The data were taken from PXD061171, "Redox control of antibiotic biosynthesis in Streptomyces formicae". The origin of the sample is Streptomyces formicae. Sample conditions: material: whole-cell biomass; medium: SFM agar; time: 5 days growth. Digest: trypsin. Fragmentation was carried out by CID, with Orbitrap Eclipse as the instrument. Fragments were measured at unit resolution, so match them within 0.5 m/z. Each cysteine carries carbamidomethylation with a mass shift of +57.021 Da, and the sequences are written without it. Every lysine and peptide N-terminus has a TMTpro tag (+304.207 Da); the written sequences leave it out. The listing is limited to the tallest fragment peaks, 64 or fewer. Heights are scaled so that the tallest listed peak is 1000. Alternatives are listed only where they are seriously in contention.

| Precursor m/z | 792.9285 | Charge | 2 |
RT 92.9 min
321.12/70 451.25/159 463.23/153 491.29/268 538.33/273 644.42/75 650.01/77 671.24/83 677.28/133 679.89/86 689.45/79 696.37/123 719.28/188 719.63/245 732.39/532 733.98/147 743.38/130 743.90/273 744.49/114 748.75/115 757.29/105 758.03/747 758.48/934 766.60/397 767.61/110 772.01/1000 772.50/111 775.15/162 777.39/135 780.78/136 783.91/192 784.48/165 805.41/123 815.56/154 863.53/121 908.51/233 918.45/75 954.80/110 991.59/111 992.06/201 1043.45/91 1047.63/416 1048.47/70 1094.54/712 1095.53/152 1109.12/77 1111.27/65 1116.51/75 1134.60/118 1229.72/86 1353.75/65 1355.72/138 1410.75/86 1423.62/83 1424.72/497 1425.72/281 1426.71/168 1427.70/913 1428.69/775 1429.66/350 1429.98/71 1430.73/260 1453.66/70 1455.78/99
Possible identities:
#1 WWQIESLYR | 0.99
Modified residues: only the fixed ones; Molecular formula: C70[13C]7H110N16[15N]2O18; Monoisotopic mass: 1583.8421 Da; Mass error: +0.2 ppm; Matched intensity: 25%; Cleavages seen: 7 of 8; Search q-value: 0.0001; Protein match: L-O-lysylphosphatidylglycerol synthase (KY5_2160, A0A291Q6K3); Species: Streptomyces formicae
Labelled peaks: 1094.54 (y8); 1047.63 (b5); 538.33 (y4); 491.29 (b1); 908.51 (y7); 783.91 (parent-H2O^2); 451.25 (y3); 463.23 (a1); 1095.53 (y8 iso1); 777.39 (a3); 677.28 (b2); 805.41 (b3); 1134.60 (b6); 1229.72 (b7-H2O); 1410.75 (b8); 1116.51 (b6-H2O); 918.45 (b4); 321.12 (y2-NH3); 1048.47 (b5 iso1)